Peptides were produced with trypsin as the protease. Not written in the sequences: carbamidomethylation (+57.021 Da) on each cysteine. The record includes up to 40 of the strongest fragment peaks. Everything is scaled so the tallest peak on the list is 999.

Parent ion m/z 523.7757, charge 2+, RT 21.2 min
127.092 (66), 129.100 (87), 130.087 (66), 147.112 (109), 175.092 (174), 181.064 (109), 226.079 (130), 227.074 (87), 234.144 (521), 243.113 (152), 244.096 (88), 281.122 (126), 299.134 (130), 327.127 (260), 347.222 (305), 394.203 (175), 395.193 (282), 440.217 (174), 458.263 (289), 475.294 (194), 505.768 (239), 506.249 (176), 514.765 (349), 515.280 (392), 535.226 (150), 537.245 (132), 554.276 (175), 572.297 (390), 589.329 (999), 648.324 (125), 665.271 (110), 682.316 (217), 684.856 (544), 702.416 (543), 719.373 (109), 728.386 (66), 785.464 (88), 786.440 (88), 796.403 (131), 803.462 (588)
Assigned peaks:
147.112 y1
234.144 y2
475.294 y4
589.329 y5
702.416 y6
803.462 y7
244.096 b2
130.087 y1-17
458.263 y4-17
572.297 y5-17
785.464 y7-18
786.440 y7-17
226.079 b2-18
327.127 b3-18
440.217 b4-18
682.316 b6-18
514.765 precursor-18^2+
Top candidate: ENTLNQLSK [99%]
PTMs: none | Molecular formula: C43H75N13O17 | Theoretical neutral mass: 1045.5404 Da | Precursor mass error: -3.4 ppm | Share of listed intensity explained: 56% | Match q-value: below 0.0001 | Precursor neutral mass: 1045.537 Da